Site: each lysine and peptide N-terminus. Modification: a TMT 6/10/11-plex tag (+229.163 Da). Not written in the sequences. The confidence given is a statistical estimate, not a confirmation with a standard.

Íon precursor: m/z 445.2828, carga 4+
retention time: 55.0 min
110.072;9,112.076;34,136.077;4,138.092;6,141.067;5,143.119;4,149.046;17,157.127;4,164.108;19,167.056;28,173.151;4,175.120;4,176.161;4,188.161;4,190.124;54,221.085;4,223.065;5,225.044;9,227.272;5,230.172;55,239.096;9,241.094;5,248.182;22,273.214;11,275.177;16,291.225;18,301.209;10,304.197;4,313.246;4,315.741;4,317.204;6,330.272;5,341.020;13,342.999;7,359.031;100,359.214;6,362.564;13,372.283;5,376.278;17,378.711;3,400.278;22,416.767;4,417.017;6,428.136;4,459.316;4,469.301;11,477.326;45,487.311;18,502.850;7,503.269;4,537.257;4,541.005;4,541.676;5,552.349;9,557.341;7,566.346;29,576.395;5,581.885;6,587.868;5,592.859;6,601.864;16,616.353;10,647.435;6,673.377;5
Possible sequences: {"AVSEGTKAVTK": "confident, 99%"}
Mods: only the fixed ones
Theoretical neutral mass: 1777.0918 Da
Intensity explained: 37%
Cleavages seen: 10 of 10
Observed mass: 1777.102 Da
Specificity: one end was not made by the enzyme
Order not fixed by the main ion series: none
Marked peaks: cleaved tag = 230.17, y2 = 477.33, b7²⁺ = 566.35, b2 = 400.28, b3 = 487.31, y1 = 376.28, b8²⁺ = 601.86, b3-H2O = 469.30, a1 = 273.21, b1 = 301.21, b4 = 616.35, y5²⁺ = 502.85, b7-H2O²⁺ = 557.34, y4 = 647.44, y7²⁺ = 581.89, b8-H2O²⁺ = 592.86, y3 = 576.40, b5 = 673.38, a2 = 372.28, a3 = 459.32

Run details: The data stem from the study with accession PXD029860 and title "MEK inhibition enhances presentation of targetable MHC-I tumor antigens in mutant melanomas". Sample origin: Homo sapiens. Sample details: strain: SK-MEL-28; material: melanoma cells. Enzyme: trypsin. Tandem mass spectra were obtained on Orbitrap Exploris 480 by means of HCD fragmentation.